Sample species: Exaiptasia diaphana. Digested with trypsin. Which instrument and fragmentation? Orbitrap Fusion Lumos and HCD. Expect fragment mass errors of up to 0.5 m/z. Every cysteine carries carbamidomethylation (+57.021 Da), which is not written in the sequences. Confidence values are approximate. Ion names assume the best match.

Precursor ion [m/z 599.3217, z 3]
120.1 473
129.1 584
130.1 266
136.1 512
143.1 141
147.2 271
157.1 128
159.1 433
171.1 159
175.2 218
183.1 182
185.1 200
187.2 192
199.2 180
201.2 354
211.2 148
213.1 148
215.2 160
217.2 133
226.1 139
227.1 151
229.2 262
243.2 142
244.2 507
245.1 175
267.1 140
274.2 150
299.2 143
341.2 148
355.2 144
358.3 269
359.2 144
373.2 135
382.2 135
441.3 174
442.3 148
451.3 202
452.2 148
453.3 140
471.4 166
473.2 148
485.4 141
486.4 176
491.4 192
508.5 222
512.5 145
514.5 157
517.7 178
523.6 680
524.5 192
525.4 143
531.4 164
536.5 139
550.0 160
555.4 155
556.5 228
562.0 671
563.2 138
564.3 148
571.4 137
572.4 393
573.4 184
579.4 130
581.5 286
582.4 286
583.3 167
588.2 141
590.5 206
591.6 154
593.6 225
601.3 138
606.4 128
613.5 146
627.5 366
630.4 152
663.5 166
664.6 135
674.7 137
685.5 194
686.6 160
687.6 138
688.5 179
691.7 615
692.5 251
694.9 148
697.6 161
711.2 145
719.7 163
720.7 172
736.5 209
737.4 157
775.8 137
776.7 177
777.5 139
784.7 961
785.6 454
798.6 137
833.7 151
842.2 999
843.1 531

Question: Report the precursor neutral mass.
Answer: In daltons, 1794.943, from (m/z − 1.00728) × 3.

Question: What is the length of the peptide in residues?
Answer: 14 residues.

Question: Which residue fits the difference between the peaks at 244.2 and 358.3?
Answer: The spacing of 114.1 matches asparagine (N), whose residue mass is 114.0.

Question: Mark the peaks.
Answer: 147.2: y1; 244.2: y2; 358.3: y3; 473.2: y4; 572.4: y5; 685.5: y6; 627.5: y10^2; 691.7: y11^2; 784.7: y12^2; 523.6: y12^3; 842.2: y13^2; 562.0: y13^3; 229.2: b2; 556.5: b8^2; 129.1: y1-H2O; 211.2: b2-H2O; 201.2: a2; 159.1: imm W; 573.4: y5 iso1

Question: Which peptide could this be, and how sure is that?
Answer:
1) IDWKRPWELVDNPK - confident

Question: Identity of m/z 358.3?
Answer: Ion y3 is the peak at m/z 358.3: the last 3 residues (NPK), charge 1+.

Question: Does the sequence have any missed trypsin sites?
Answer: Missed cleavages: 1; C-terminal to K4.

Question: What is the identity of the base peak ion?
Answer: The peak at m/z 842.2 is the ion y13^2, which here means the last 13 residues (DWKRPWELVDNPK), charge 2+.

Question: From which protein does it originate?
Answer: Uncharacterized protein (A0A913X0D8), residues 38 to 51; number of other genes with the same peptide: 1.